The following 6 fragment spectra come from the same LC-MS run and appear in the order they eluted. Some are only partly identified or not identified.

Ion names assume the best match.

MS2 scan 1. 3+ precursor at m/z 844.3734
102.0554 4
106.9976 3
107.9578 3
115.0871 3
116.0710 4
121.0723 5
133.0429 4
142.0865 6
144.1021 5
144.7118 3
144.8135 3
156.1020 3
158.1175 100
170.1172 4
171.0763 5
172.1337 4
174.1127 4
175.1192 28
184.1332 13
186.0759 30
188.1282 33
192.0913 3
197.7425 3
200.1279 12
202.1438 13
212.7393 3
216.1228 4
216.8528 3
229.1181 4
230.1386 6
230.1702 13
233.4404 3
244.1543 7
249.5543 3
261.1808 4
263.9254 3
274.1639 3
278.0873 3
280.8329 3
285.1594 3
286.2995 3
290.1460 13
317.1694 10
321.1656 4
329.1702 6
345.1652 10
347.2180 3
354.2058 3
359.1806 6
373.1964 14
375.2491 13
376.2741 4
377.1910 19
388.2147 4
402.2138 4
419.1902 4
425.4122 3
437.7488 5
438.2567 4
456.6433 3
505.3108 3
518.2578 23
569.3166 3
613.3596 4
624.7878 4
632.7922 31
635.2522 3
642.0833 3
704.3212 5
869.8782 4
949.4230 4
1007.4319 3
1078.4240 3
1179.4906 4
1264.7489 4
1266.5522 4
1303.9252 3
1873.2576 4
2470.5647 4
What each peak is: 175.1192 -> y1, 290.1460 -> y2, 419.1902 -> y3, 518.2578 -> y4, 704.3212 -> y6, 949.4230 -> y9, 1266.5522 -> y12, 402.2138 -> b5 2+, 632.7922 -> b9 2+, 869.8782 -> b14-NH3 2+, 102.0554 -> Imm-E, 133.0429 -> Imm-C(cam), 230.1702 -> tag ion
Candidates:
1) [+229.1629]-SRENSVC[+57.0215]SDTSESSAADVEDR picked at isotope +1 (more likely than not)
2) [+229.1629]-SREN[+0.9840]SVC[+57.0215]SDTSESSAADVEDR (less likely)
Either deamidation, or the instrument picked a heavier isotope.
Precursor neutral mass: 2530.098 Da (M+1 peak)

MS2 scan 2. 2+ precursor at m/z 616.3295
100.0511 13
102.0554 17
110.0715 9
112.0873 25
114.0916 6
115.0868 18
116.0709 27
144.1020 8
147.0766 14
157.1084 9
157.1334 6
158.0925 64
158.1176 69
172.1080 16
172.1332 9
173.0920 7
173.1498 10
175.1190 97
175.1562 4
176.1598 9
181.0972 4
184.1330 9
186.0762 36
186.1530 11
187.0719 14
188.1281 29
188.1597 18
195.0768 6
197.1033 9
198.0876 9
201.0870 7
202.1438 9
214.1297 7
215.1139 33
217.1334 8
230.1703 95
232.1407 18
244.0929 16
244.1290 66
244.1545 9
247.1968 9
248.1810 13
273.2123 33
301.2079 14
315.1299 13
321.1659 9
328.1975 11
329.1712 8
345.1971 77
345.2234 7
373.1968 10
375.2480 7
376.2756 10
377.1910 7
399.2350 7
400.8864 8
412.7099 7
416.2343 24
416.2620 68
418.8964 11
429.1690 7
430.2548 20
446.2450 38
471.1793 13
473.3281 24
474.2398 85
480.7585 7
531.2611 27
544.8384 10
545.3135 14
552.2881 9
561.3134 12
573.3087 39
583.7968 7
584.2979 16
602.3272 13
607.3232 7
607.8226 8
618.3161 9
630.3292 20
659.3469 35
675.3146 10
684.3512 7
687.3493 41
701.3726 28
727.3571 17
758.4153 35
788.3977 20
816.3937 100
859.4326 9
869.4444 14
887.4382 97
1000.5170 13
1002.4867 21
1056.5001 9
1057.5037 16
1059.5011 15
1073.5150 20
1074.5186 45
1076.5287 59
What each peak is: 175.1190 -> y1, 232.1407 -> y2, 345.2234 -> y3, 416.2620 -> y4, 602.3272 -> y6, 659.3469 -> y7, 758.4153 -> y8, 345.1971 -> b1, 474.2398 -> b2, 573.3087 -> b3, 630.3292 -> b4, 687.3493 -> b5, 816.3937 -> b6, 887.4382 -> b7, 1000.5170 -> b8, 157.1084 -> y1-H2O, 158.0925 -> y1-NH3, 214.1297 -> y2-H2O, 215.1139 -> y2-NH3, 328.1975 -> y3-NH3, 399.2350 -> y4-NH3, 869.4444 -> y9-H2O, 446.2450 -> a2, 788.3977 -> a6, 859.4326 -> a7, 607.3232 -> p-H2O 2+, 173.0920 -> EA-CO internal, 187.0719 -> GE internal, 201.0870 -> EA internal, 244.0929 -> GGE internal, 315.1299 -> GGEA internal, 102.0554 -> Imm-E, 112.0873 -> Imm-R-NH3, 230.1703 -> tag ion, 607.8226 -> p-H2O 2+ iso1
Candidates:
1) [+229.1629]-DEVGGEALGR (almost certain)
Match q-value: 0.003
Precursor neutral mass: 1230.644 Da

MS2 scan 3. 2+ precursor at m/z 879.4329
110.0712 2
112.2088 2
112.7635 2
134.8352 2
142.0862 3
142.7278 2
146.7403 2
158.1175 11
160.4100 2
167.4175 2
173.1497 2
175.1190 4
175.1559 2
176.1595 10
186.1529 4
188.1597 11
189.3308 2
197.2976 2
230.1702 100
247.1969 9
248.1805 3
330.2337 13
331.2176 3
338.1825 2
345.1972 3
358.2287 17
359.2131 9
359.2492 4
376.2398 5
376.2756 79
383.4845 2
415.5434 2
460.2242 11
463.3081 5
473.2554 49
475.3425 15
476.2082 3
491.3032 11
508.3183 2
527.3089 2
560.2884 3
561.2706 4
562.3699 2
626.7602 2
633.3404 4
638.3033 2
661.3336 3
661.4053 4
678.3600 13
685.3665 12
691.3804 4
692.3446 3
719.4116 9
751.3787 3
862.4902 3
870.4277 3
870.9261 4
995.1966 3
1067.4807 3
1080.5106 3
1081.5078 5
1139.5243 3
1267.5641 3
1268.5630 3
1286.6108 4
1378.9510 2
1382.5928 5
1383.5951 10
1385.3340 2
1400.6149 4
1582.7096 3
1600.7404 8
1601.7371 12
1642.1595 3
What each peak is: 376.2756 -> y1, 491.3032 -> y2, 691.3804 -> y4, 358.2287 -> b1, 473.2554 -> b2, 560.2884 -> b3, 661.3336 -> b4, 1067.4807 -> b7, 1267.5641 -> b9, 1382.5928 -> b10, 359.2492 -> y1-NH3, 1080.5106 -> y7-NH3, 330.2337 -> a1, 633.3404 -> a4, 870.4277 -> p-H2O 2+, 870.9261 -> p-NH3 2+, 230.1702 -> tag ion, 1268.5630 -> b9 iso1
Candidates:
1) [+229.1629]-QDSTW[+31.9898]TSAEDK[+229.1629] (highly likely)
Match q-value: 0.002
Precursor neutral mass: 1756.851 Da

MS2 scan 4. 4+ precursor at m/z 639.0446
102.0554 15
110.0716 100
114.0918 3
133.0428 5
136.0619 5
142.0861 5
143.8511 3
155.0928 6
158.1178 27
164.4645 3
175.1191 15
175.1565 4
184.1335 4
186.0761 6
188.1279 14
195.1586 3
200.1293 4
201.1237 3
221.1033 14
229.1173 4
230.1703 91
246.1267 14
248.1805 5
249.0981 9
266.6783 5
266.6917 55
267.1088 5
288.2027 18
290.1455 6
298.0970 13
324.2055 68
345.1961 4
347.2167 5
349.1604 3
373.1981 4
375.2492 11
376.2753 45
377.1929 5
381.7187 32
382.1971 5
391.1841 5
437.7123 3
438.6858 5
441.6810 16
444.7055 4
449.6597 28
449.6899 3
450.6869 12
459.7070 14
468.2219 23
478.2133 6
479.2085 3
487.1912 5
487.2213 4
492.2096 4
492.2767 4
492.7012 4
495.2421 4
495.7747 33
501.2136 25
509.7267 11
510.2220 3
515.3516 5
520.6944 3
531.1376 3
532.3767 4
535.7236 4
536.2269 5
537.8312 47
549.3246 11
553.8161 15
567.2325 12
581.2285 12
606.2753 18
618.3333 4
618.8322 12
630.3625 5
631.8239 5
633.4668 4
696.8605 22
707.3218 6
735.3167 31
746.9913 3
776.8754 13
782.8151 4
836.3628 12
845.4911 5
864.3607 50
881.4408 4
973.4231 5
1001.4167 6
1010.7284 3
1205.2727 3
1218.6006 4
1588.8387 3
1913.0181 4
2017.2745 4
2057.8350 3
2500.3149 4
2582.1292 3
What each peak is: 376.2753 -> y1, 532.3767 -> y2, 266.6917 -> y2 2+, 324.2055 -> y3 2+, 381.7187 -> y4 2+, 495.7747 -> y6 2+, 696.8605 -> y10 2+, 776.8754 -> y11 2+, 606.2753 -> b3, 735.3167 -> b4, 864.3607 -> b5, 1001.4167 -> b6, 501.2136 -> b6 2+, 581.2285 -> b7 2+, 515.3516 -> y2-NH3, 492.2096 -> b6-H2O 2+, 492.7012 -> b6-NH3 2+, 707.3218 -> a4, 836.3628 -> a5, 973.4231 -> a6, 201.1237 -> LS internal, 229.1173 -> DL internal, 249.0981 -> EH-H2O internal, 267.1088 -> EH internal, 298.0970 -> HC[+57.0215] internal, 102.0554 -> Imm-E, 110.0716 -> Imm-H, 133.0428 -> Imm-C(cam), 230.1703 -> tag ion
Candidates:
1) [+229.1629]-C[+57.0215]SQ[+0.9840]EEHC[+57.0215]LSSDLDDDRK[+229.1629] (more likely than not)
Precursor neutral mass: 2552.149 Da

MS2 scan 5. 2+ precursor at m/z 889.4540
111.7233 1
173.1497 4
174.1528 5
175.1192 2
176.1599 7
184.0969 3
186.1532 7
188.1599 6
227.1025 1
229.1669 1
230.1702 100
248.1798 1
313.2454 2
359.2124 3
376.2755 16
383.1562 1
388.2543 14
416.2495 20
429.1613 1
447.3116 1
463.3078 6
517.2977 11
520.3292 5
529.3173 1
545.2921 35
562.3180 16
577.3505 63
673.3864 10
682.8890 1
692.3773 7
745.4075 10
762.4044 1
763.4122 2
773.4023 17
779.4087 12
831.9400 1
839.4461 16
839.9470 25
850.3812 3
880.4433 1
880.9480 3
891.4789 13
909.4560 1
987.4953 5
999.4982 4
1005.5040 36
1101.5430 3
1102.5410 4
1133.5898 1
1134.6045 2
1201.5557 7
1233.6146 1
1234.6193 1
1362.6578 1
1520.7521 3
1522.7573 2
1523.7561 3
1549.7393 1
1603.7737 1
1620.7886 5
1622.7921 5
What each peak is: 376.2755 -> y1, 463.3078 -> y2, 520.3292 -> y3, 577.3505 -> y4, 692.3773 -> y5, 779.4087 -> y6, 1005.5040 -> y8, 1233.6146 -> y9, 1362.6578 -> y10, 416.2495 -> b1, 545.2921 -> b2, 773.4023 -> b3, 999.4982 -> b5, 1201.5557 -> b7, 987.4953 -> y8-H2O, 388.2543 -> a1, 517.2977 -> a2, 745.4075 -> a3, 880.4433 -> p-H2O 2+, 880.9480 -> p-NH3 2+, 227.1025 -> PE internal, 429.1613 -> PESD internal, 230.1702 -> tag ion, 1234.6193 -> y9 iso1
Candidates:
1) [+229.1629]-WEK[+100.0160]PESDGGSK[+229.1629] (highly likely)
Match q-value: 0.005
Precursor neutral mass: 1776.893 Da

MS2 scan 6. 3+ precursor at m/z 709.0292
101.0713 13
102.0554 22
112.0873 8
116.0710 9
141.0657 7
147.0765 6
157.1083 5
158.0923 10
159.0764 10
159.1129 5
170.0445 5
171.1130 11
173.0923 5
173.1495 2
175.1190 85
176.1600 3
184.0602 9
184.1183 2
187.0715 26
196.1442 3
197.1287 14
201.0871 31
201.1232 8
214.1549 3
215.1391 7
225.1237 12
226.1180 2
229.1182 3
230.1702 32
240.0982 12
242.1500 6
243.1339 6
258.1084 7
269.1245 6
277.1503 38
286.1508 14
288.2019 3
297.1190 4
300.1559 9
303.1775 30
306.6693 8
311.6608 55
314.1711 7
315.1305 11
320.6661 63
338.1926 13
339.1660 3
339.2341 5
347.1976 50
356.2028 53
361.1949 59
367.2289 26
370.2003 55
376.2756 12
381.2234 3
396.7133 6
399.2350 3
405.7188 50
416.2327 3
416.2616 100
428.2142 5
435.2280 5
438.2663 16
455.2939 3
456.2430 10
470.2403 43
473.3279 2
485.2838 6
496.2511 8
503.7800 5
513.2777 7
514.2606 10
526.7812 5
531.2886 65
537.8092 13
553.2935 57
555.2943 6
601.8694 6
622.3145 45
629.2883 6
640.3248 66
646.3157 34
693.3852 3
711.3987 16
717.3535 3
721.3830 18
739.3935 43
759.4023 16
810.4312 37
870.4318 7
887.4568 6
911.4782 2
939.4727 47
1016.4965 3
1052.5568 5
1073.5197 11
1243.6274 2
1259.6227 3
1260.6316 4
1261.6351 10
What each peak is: 175.1190 -> y1, 303.1775 -> y2, 416.2616 -> y3, 531.2886 -> y4, 646.3157 -> y5, 759.4023 -> y6, 887.4568 -> y7, 1016.4965 -> y8, 1073.5197 -> y9, 367.2289 -> b1, 184.1183 -> b1 2+, 438.2663 -> b2, 553.2935 -> b3, 277.1503 -> b3 2+, 640.3248 -> b4, 320.6661 -> b4 2+, 739.3935 -> b5, 370.2003 -> b5 2+, 810.4312 -> b6, 405.7188 -> b6 2+, 939.4727 -> b7, 470.2403 -> b7 2+, 1052.5568 -> b8, 526.7812 -> b8 2+, 555.2943 -> b9 2+, 157.1083 -> y1-H2O, 158.0923 -> y1-NH3, 286.1508 -> y2-NH3, 399.2350 -> y3-NH3, 513.2777 -> y4-H2O, 514.2606 -> y4-NH3, 629.2883 -> y5-NH3, 870.4318 -> y7-NH3, 435.2280 -> y7-H2O 2+, 622.3145 -> b4-H2O, 311.6608 -> b4-H2O 2+, 721.3830 -> b5-H2O, 361.1949 -> b5-H2O 2+, 396.7133 -> b6-H2O 2+, 339.2341 -> a1, 711.3987 -> a5, 911.4782 -> a7, 159.0764 -> AD-CO internal, 171.1130 -> VA internal, 173.0923 -> AE-CO internal, 187.0715 -> AD internal, 201.0871 -> AE internal, 201.1232 -> ID-CO internal, 214.1549 -> QI-CO internal, 215.1391 -> EL-CO internal, 225.1237 -> EL-H2O internal, 229.1182 -> ID internal, 240.0982 -> EQ-H2O internal, 242.1500 -> QI internal, 243.1339 -> EL internal, 258.1084 -> EQ internal, 297.1190 -> GEQ-H2O internal, 300.1559 -> VAE internal, 314.1711 -> AEL internal, 315.1305 -> GEQ internal, 428.2142 -> LGEQ internal, 101.0713 -> Imm-Q, 102.0554 -> Imm-E, 112.0873 -> Imm-R-NH3, 230.1702 -> tag ion
Candidates:
1) [+229.1629]-HADSVAELGEQIDN[+0.9840]LQR (almost certain)
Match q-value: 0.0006
Precursor neutral mass: 2124.066 Da

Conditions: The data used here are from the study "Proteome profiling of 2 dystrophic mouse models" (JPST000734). organism=Mus musculus. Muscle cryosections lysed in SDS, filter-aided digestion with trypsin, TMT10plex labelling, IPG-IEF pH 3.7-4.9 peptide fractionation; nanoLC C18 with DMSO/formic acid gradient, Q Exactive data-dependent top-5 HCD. The sample: strain: C57BL/6 background; material: tibialis anterior muscle; health: mixed: healthy and Duchenne muscular dystrophy models; time: 16 weeks of age; multiplexed genotypes: wild type, mdx, mdx52 (3 mice each); fraction: IEF fraction 17. Cleavage enzyme: trypsin. Tandem mass spectra were obtained on Q Exactive by means of HCD fragmentation.